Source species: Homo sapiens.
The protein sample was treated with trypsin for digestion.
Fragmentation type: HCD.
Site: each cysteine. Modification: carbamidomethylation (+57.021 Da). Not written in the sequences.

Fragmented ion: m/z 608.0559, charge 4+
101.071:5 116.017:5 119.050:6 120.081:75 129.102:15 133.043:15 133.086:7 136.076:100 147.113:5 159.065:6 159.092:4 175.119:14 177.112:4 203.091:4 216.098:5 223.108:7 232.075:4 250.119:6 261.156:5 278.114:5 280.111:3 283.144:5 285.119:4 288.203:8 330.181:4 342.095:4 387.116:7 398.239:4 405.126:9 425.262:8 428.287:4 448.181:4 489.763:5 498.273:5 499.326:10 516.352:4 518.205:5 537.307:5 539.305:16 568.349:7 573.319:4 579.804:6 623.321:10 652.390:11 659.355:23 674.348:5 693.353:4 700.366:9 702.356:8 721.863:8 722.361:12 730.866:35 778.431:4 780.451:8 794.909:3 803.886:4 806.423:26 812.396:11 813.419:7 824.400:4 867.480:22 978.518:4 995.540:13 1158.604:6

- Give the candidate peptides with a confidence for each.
  KLSVACFYGGTSYQSQINHIR (0.99)

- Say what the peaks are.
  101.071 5 imm Q
116.017 5 ?
119.050 6 ?
120.081 75 imm F
129.102 15 ?
133.043 15 imm C(cam)
133.086 7 ?
136.076 100 imm Y
147.113 5 ?
159.065 6 ?
159.092 4 ?
175.119 14 y1
177.112 4 ?
203.091 4 ?
216.098 5 internal-QS
223.108 7 ?
232.075 4 internal-AC
250.119 6 ?
261.156 5 ?
278.114 5 internal-YGG
280.111 3 ?
283.144 5 ?
285.119 4 ?
288.203 8 y2
330.181 4 b6++
342.095 4 ?
387.116 7 ?
398.239 4 ?
405.126 9 ?
425.262 8 y3
428.287 4 b4
448.181 4 ?
489.763 5 y8-NH3++
498.273 5 y8++
499.326 10 b5
516.352 4 ?
518.205 5 ?
537.307 5 ?
539.305 16 y4
568.349 7 ?
573.319 4 ?
579.804 6 y9++
623.321 10 y10++
652.390 11 y5
659.355 23 b6
674.348 5 ?
693.353 4 y12-H2O++
700.366 9 ?
702.356 8 y12++
721.863 8 y13-H2O++
722.361 12 y13-H2O++ M+1
730.866 35 y13++
778.431 4 a7
780.451 8 y6
794.909 3 ?
803.886 4 y14-NH3++
806.423 26 b7
812.396 11 y14++
813.419 7 ?
824.400 4 ?
867.480 22 y7
978.518 4 y8-NH3
995.540 13 y8
1158.604 6 y9

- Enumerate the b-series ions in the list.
  b4, b5, b6 and b7.

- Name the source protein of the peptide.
  ATP-dependent RNA helicase DDX50 (DDX50, Q9BQ39), residues 237 to 257.

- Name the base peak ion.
  The peak at m/z 136.076 is the ion imm Y, which here means the immonium ion of tyrosine.

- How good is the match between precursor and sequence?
  The theoretical m/z is 608.0562, which gives an error of -0.5 ppm.